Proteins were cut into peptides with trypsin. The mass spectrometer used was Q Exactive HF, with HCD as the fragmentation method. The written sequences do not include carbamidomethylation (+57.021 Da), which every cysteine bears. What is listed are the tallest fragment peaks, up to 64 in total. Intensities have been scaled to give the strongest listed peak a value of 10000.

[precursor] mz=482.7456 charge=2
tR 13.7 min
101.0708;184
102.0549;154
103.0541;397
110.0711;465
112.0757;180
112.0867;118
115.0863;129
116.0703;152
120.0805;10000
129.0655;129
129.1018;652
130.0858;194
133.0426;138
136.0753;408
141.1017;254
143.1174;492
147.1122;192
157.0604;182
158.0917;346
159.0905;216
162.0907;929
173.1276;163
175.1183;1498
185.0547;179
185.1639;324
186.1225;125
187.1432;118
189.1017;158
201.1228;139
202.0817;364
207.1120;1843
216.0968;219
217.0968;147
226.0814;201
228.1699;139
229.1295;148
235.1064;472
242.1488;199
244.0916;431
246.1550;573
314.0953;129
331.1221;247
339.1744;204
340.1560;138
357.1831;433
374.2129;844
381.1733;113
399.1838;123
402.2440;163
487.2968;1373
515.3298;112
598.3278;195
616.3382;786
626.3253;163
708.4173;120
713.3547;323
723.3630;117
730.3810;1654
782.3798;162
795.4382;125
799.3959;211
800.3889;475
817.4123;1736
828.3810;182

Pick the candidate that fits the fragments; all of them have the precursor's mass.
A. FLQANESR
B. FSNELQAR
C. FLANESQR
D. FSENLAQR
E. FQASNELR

Answer: B

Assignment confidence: very strong
Ions assigned: 175.1183 y1 | 246.1550 y2 | 374.2129 y3 | 487.2968 y4 | 616.3382 y5 | 730.3810 y6 | 817.4123 y7 | 235.1064 b2 | 158.0917 y1-NH3 | 229.1295 y2-NH3 | 357.1831 y3-NH3 | 598.3278 y5-H2O | 713.3547 y6-NH3 | 799.3959 y7-H2O | 800.3889 y7-NH3 | 217.0968 b2-H2O | 207.1120 a2 | 202.0817 int. SN | 216.0968 int. NE-CO | 226.0814 int. NE-H2O | 242.1488 int. LQ | 244.0916 int. NE | 331.1221 int. SNE | 101.0708 immonium Q | 102.0549 immonium E | 112.0867 immonium R-NH3 | 120.0805 immonium F